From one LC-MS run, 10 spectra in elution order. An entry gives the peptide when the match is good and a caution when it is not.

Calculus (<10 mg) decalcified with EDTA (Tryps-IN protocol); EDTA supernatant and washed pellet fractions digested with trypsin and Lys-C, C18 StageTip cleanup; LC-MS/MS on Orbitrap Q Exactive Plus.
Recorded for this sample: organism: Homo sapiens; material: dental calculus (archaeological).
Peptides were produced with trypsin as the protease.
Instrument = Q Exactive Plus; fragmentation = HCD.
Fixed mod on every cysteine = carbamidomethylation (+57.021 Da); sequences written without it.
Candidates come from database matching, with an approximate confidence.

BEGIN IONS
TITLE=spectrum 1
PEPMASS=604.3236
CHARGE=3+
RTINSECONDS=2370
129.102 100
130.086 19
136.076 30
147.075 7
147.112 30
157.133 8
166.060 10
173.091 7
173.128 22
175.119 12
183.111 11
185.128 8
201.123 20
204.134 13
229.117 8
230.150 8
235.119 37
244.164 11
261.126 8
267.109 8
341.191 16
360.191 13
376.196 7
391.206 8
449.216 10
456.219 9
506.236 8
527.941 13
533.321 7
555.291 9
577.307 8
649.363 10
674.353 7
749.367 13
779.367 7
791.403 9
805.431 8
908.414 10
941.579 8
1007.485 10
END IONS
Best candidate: TKPHVN[+0.9840]IGTIGHVDHGK
Reliability: 90%
Assigned peaks:
y1	147.112
y2	204.134
y3	341.191
y4	456.219
y5	555.291
y7	749.367
y13(2+)	674.353
y15(2+)	791.403
y15(3+)	527.941
b2	230.150
y1-H2O	129.102
y1-NH3	130.086
internal-PHVN[+0.9840]	449.216

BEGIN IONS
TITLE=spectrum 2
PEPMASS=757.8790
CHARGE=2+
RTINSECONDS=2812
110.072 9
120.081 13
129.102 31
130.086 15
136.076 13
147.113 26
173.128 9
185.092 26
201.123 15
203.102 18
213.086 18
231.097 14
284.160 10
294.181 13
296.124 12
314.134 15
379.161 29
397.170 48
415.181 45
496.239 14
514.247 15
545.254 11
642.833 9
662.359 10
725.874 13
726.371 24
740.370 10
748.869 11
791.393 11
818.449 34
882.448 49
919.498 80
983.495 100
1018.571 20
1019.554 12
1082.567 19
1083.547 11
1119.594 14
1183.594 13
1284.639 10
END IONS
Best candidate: Q[+0.9840]TTTVTGVEM[+15.9949]FRK
Reliability: 99%
Assigned peaks:
y1	147.113
y7	882.448
y8	983.495
y9	1082.567
y10	1183.594
y11(2+)	642.833
b2	231.097
y1-H2O	129.102
y1-NH3	130.086
y5-CH4SO	662.359
y7-CH4SO	818.449
y8-CH4SO	919.498
y9-CH4SO	1018.571
b2-H2O	213.086
b3-H2O	314.134
b4-H2O	415.181
b5-H2O	514.247
a2	203.102
precursor-CH4SO(2+)	725.874
precursor-H2O(2+)	748.869
internal-TV-CO	173.128
internal-TV	201.123
F immonium	120.081

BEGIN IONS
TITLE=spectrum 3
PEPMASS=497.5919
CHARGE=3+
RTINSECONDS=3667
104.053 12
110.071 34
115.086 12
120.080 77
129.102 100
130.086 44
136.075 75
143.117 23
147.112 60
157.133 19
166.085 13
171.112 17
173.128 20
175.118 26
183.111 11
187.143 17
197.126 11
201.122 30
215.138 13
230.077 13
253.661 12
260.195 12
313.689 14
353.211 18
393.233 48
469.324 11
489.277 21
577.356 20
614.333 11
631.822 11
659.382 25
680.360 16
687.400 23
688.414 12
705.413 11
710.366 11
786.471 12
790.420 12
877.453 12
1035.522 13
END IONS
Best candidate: LN[+0.9840]GGLGTSMGLDRAK
Reliability: 98%
Assigned peaks:
y1	147.112
y4	489.277
y6	659.382
y7	790.420
y8	877.453
y10	1035.522
y13(2+)	631.822
y1-H2O	129.102
y1-NH3	130.086
a2	201.122
internal-N[+0.9840]GG	230.077
M immonium	104.053

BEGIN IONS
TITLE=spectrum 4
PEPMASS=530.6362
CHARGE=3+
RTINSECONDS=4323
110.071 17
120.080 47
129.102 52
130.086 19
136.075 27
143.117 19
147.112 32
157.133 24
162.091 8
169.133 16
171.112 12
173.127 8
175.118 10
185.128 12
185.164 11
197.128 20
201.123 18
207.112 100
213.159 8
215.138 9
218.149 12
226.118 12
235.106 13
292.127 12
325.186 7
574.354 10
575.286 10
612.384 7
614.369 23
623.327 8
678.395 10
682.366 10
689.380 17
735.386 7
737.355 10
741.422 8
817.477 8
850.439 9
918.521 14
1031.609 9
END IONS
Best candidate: RHEIAQLELLNPR at M+1
Reliability: 75%
Assigned peaks:
y1	175.118
y5	612.384
y6	741.422
b6	735.386
H immonium	110.071

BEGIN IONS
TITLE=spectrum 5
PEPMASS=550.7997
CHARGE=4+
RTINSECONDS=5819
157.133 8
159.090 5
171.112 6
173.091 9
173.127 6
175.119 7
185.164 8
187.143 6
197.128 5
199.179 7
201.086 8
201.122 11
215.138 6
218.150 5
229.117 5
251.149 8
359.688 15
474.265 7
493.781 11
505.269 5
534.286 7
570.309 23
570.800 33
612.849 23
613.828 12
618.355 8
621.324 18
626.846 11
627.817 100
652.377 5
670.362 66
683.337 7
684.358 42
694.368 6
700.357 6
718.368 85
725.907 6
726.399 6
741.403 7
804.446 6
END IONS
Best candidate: DWRGGRGILENIIPSSTGAAK at M+2
Reliability: 90%
Assigned peaks:
y2	218.150
y6	534.286
y7	621.324
y8	718.368
y8(2+)	359.688
b10(2+)	570.800
b11(2+)	627.817
b12(2+)	684.358
y2-NH3	201.122
y8-H2O	700.357
internal-GI	171.112
W immonium	159.090

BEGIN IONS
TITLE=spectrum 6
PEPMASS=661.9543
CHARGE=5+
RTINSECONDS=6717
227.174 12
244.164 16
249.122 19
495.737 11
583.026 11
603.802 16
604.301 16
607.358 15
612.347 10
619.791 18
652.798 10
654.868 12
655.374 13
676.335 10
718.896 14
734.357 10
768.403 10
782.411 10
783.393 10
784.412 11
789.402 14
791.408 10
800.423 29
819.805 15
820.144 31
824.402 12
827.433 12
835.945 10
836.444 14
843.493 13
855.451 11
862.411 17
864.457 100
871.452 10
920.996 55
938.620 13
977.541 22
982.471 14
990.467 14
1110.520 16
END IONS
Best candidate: TFYARGQTGQQLLIGAYQALERQVHAGTVK at M+1
Reliability: 90%
Assigned peaks:
y6	612.347
y12(2+)	654.868
y13(2+)	718.896
y14(2+)	800.423
y15(2+)	835.945
y16(2+)	864.457
y17(2+)	920.996
y18(2+)	977.541
b2	249.122
b7	824.402
b9	982.471
b10	1110.520
b11(2+)	619.791
b12(2+)	676.335
y15-NH3(2+)	827.433
y16-H2O(2+)	855.451
internal-LL	227.174
y12(2+)+i	655.374
y15(2+)+i	836.444

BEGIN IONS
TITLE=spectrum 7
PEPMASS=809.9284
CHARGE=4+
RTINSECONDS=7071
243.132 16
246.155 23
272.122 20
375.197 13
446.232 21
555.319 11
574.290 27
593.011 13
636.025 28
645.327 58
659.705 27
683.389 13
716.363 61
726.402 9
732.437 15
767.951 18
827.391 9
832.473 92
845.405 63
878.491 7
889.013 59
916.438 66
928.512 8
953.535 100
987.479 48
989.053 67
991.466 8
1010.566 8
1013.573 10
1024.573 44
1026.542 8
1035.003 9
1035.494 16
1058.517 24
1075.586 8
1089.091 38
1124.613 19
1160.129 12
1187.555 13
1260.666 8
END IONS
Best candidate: LGGTIVRRPVSEVVAELEAAEAAAEAAQAEAR at M+2
Reliability: 90%
Assigned peaks:
y2	246.155
y3	375.197
y4	446.232
y5	574.290
y6	645.327
y7	716.363
y8	845.405
y9	916.438
y10	987.479
y11	1058.517
y12	1187.555
b14(2+)	732.437
b15(2+)	767.951
b16(2+)	832.473
b16(3+)	555.319
b17(2+)	889.013
b17(3+)	593.011
b18(2+)	953.535
b18(3+)	636.025
b19(2+)	989.053
b19(3+)	659.705
b20(2+)	1024.573
b20(3+)	683.389
b21(2+)	1089.091
b21(3+)	726.402
b22(2+)	1124.613
b23(2+)	1160.129
y8-H2O	827.391
internal-EL	243.132
internal-EAA	272.122

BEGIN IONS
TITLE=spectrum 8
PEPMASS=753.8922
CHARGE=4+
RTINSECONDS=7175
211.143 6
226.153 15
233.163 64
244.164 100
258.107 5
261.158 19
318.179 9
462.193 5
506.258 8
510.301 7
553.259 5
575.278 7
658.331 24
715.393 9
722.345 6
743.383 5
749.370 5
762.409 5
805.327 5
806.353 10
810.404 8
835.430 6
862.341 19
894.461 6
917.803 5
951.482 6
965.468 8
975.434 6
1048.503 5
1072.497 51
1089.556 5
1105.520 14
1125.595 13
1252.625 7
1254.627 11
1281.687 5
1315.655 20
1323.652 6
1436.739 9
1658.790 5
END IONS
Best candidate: FLGFEQIFKN[+0.9840]SLTGLPIGGGKGGADFDPK at M+1
Reliability: 90%
Assigned peaks:
y2	244.164
y4	506.258
y11	1048.503
y12	1105.520
y12(2+)	553.259
y14	1315.655
y14(2+)	658.331
y16(2+)	743.383
y20(2+)	951.482
y27(3+)	917.803
b2	261.158
b3	318.179
b6	722.345
b7	835.430
y2-H2O	226.153
b8-NH3	965.468
a2	233.163
internal-LP	211.143
internal-EQ	258.107
internal-GFEQ	462.193
internal-PIGGGK	510.301

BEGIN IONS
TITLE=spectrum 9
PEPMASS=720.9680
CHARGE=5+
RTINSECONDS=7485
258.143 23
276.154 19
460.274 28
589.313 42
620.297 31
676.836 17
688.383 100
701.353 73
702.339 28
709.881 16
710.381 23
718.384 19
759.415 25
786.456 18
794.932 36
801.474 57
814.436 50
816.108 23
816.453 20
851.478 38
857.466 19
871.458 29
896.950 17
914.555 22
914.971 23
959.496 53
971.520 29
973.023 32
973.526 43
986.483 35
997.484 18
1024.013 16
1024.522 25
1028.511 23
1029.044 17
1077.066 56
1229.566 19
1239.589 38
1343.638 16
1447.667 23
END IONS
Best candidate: ERGLSTGLGDEGGFAPNLDSNREALELIVEAIEK at M+1
Reliability: 85%
Assigned peaks:
y2	276.154
y4	460.274
y5	589.313
y6	688.383
y7	801.474
y8	914.555
y15(2+)	857.466
y16(2+)	914.971
y17(2+)	971.520
y19(2+)	1077.066
y19(3+)	718.384
b7	701.353
b8	814.436
b9	871.458
b10	986.483
b13	1229.566
b15	1447.667
b26(2+)	1343.638
y2-H2O	258.143

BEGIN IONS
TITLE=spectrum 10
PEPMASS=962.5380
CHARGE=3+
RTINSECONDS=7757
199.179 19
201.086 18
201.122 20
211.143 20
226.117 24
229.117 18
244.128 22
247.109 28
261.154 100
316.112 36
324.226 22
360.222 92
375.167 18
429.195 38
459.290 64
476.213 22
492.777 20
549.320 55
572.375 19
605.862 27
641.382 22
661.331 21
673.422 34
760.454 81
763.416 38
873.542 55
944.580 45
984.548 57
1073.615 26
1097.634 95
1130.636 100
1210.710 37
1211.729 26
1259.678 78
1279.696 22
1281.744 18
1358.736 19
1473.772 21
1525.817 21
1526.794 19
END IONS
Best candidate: VM[+15.9949]QTGKPLLIIAEDVEGEALSTLVVNK at M+2
Reliability: 90%
Assigned peaks:
y2	261.154
y3	360.222
y4	459.290
y5	572.375
y6	673.422
y7	760.454
y8	873.542
y9	944.580
y10	1073.615
y11	1130.636
y12	1259.678
y13	1358.736
y14	1473.772
b2	247.109
b3	375.167
b4	476.213
b6	661.331
b9	984.548
b9(2+)	492.777
b10	1097.634
b10(2+)	549.320
b11	1210.710
b11(2+)	605.862
b12	1281.744
b12(2+)	641.382
b14	1525.817
b14(2+)	763.416
y2-NH3	244.128
internal-AE	201.086
internal-LS	201.122
internal-PL	211.143
internal-VE	229.117
internal-AED	316.112
internal-PLL	324.226
internal-IAED	429.195